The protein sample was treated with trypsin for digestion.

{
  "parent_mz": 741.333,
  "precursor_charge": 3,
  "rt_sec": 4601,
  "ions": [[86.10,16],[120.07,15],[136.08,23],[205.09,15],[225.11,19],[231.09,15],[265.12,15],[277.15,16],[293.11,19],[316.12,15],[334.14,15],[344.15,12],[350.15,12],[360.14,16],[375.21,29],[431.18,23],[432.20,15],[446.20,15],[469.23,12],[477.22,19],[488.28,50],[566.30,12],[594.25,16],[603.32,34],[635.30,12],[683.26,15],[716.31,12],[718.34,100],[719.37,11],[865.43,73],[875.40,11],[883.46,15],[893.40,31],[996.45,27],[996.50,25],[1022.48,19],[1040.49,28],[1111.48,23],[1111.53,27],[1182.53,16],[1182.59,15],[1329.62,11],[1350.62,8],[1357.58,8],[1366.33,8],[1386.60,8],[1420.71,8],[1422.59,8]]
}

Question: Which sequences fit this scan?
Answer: {"ATEEIYEGFADMFDDLAER": 0.99}

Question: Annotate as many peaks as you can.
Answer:
- Imm-L/I, 86.10
- Imm-Y, 136.08
- internal EGF, 334.14
- internal DDL, 344.15
- y3, 375.21
- b4, 431.18
- y4, 488.28
- y5, 603.32
- y6, 718.34
- y7, 865.43
- b8-H2O, 875.40
- b8, 893.40
- y8, 996.45
- b9-H2O, 1022.48
- b9, 1040.49
- b10, 1111.48
- y10, 1182.53
- y11, 1329.62
- b12, 1357.58
- y12, 1386.60

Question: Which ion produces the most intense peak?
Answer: m/z 718.34 corresponds to y6, i.e. the last 6 residues (DDLAER), charge 1+.

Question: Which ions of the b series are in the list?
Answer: b4, b8, b9, b10 and b12.

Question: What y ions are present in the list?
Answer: y3, y4, y5, y6, y7, y8, y10, y11 and y12.